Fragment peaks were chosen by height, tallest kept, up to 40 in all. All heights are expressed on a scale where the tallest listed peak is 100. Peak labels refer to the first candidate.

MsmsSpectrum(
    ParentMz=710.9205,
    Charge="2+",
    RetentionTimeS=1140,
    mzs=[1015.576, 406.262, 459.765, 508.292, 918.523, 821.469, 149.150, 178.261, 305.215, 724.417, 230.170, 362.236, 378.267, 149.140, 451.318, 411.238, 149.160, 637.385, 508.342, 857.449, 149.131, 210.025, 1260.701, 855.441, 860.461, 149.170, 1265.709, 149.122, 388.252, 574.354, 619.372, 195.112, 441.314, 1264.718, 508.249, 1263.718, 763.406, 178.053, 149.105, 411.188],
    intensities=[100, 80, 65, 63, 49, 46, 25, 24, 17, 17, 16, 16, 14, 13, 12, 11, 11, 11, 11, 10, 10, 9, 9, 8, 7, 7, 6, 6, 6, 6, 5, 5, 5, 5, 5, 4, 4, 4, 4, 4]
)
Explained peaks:
  451.318 y1
  508.342 y2
  637.385 y3
  724.417 y4
  821.469 y5
  411.238 y5^2+
  918.523 y6
  459.765 y6^2+
  1015.576 y7
  508.292 y7^2+
  406.262 b1
  619.372 y3-H2O
  378.267 a1
  195.112 internal-PP
  411.188 internal-PPSQ[Deamidated]
  305.215 tag ion
Likeliest peptide: [TMTpro]-TPPPSQ[Deamidated]GK[TMTpro]
Conf.: confident, 99%
Molecular formula: C51[13C]14H107N11[15N]4O19
Calculated mass: 1419.8219 Da
Explained intensity: 70%
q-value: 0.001
Protein: Myelin basic protein (Mbp, P04370)
Position in protein: 229-236
Protein's organism: Mus musculus

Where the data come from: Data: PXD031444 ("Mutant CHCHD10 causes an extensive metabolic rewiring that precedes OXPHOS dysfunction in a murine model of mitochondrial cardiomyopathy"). The sample was prepared from Mus musculus. Peptides were produced with trypsin as the protease. Spectra were acquired by HCD fragmentation; the instrument was Orbitrap Fusion Lumos.